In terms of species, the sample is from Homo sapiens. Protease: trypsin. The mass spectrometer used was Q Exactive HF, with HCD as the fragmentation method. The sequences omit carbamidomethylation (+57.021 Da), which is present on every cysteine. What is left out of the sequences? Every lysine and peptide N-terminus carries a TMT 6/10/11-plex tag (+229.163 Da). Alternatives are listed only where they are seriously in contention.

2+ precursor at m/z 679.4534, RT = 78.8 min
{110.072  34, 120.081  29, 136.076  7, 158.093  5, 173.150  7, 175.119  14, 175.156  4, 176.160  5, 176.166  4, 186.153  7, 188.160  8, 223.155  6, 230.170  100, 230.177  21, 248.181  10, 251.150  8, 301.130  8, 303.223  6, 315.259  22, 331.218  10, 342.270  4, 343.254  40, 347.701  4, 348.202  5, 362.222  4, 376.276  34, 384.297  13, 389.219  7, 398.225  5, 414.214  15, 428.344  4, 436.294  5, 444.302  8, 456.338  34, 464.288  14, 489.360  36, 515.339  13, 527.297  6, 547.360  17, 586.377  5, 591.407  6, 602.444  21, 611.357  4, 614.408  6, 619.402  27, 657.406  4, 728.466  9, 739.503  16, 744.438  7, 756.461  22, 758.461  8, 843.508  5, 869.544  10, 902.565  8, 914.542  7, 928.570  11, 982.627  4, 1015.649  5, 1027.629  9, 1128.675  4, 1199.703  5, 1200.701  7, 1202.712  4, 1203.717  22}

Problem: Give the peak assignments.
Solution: 376.276 is y1+, 489.360 is y2+, 602.444 is y3+, 739.503 is y4+, 902.565 is y5+, 1015.649 is y6+, 343.254 is b1+, 456.338 is b2+, 619.402 is b3+, 756.461 is b4+, 869.544 is b5+, 982.627 is b6+, 315.259 is a1+, 428.344 is a2+, 591.407 is a3+, 728.466 is a4+, 223.155 is int. HI-CO, 251.150 is int. HI, 301.130 is int. YH, 414.214 is int. LYH, 527.297 is int. LYHI, 110.072 is H immonium, 136.076 is Y immonium, 230.170 is whole tag

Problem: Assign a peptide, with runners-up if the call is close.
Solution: ILYHIIK
Estimated probability: 99%
Probably co-isolated: TLAVSGLGVVGR, 2+, precursor 679.42. Ions: 175.119 is y1+, 444.302 is b2+, 515.339 is b3+, 614.408 is b4+, 657.406 is y7+, 744.438 is y8+, 758.461 is b6+, 843.508 is y9+, 914.542 is y10+, 928.570 is b8+, 1027.629 is b9+